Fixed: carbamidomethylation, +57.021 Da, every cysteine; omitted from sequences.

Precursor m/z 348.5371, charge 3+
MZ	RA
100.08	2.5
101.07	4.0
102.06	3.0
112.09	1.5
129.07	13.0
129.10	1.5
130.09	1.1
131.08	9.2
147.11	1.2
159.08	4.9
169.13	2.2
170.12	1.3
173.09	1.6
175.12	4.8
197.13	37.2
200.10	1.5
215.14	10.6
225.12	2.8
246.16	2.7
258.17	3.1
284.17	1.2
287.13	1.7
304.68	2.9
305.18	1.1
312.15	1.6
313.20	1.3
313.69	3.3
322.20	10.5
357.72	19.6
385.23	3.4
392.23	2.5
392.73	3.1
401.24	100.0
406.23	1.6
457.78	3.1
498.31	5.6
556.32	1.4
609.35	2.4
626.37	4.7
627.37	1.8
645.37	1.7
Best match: EISAQIRAR
Match probability: 0.99
Modifications: none; Formula: C43H78N16O14; Calculated monoisotopic mass: 1042.5883 Da; Precursor mass error: +1.1 ppm; Share of listed intensity explained: 73%; Cleavages seen: 7 of 8; From protein: C-1-tetrahydrofolate synthase, cytoplasmic (MTHFD1, P11586); Location: 11-19; Observed mass: 1042.589 Da; Order not fixed by the main ion series: I6-R7
Explained peaks: y1 = 175.12, y2 = 246.16, y4^2+ = 258.17, y5^2+ = 322.20, y6^2+ = 357.72, y7^2+ = 401.24, y8^2+ = 457.78, y3-17 = 385.23, y4-17 = 498.31, y5-17 = 626.37, y5-17^2+ = 313.69, y7-18^2+ = 392.23, y7-17^2+ = 392.73, b2-18 = 225.12, b3-18 = 312.15, a1 = 102.06, a2 = 215.14, internal SA-28 = 131.08, internal SA = 159.08, internal AQ = 200.10, internal SAQ = 287.13, imm Q = 101.07, imm R-17 = 112.09

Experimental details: This one is from Homo sapiens. Digestion: trypsin. Spectra were acquired by HCD fragmentation.